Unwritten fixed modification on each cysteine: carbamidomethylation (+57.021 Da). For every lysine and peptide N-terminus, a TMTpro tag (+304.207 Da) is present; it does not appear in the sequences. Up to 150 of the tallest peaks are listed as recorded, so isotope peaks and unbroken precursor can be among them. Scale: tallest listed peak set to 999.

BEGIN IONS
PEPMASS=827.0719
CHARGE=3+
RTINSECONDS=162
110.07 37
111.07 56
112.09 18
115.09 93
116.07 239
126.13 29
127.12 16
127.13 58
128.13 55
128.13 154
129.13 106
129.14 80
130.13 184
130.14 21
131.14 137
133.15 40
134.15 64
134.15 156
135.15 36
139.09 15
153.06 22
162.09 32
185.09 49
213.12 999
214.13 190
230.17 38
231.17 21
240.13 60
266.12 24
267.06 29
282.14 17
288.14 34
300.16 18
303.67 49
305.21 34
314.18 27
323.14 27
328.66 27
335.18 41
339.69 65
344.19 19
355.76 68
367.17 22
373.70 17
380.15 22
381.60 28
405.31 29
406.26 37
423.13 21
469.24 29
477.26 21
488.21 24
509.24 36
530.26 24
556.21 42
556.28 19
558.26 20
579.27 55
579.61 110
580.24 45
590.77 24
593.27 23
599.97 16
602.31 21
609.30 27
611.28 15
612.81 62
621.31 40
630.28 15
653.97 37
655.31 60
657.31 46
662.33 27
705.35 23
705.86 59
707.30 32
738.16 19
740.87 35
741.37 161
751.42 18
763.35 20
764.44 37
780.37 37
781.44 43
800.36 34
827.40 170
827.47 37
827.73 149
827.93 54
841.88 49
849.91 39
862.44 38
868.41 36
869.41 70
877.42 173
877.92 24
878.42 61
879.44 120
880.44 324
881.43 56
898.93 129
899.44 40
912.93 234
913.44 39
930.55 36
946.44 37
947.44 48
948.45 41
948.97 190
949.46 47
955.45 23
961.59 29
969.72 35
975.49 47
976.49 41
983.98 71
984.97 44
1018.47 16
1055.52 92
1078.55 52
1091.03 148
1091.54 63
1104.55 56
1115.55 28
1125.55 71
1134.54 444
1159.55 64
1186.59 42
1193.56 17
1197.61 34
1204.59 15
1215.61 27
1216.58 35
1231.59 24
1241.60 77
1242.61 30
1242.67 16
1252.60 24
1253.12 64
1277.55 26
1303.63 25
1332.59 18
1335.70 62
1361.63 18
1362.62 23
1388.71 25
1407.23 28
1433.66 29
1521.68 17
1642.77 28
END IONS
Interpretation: TEAASDPQHPAASEGAAAAAASPP 90%
Formula: C98[13C]7H164N28[15N]2O39
Intensity explained: 40%
Bonds covered: 12 of 23
Protein: Synaptic vesicle membrane protein VAT-1 homolog (VAT1, Q99536)
Precursor neutral mass: 2478.194 Da
Specificity: one end was not made by the enzyme
Peak identities: 110.07 imm. H | 116.07 y1+ | 126.13 tag reporter | 127.12 tag reporter | 127.13 tag reporter | 128.13 tag reporter | 128.13 tag reporter | 129.13 tag reporter | 129.14 tag reporter | 130.13 tag reporter | 130.14 tag reporter | 131.14 tag reporter | 133.15 tag reporter | 134.15 tag reporter | 134.15 tag reporter | 135.15 tag reporter | 213.12 y2+ | 214.13 y2+ 13C | 240.13 internal PAA | 282.14 y3-H2O+ | 300.16 y3+ | 305.21 intact tag | 406.26 b1+ | 602.31 internal PQHPAA | 621.31 b9++ | 705.35 b11++ | 740.87 b12++ | 868.41 b15-H2O++ | 877.42 b15++ | 877.92 b15++ 13C | 879.44 b6+ | 912.93 b16++ | 983.98 b18++ | 1104.55 b8+ | 1241.60 b9+ | 1242.61 b9+ 13C

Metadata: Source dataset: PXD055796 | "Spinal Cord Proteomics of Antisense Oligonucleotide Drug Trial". organism=Homo sapiens. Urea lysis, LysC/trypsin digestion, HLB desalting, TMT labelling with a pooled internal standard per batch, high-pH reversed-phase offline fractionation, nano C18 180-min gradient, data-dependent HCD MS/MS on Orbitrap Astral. Experimental condition: run type: fraction series; material: spinal cord tissue; extract: high-pH reversed-phase peptide fraction; fraction: 24. Digestion: trypsin. The mass spectrometer used was Orbitrap Astral, with HCD as the fragmentation method.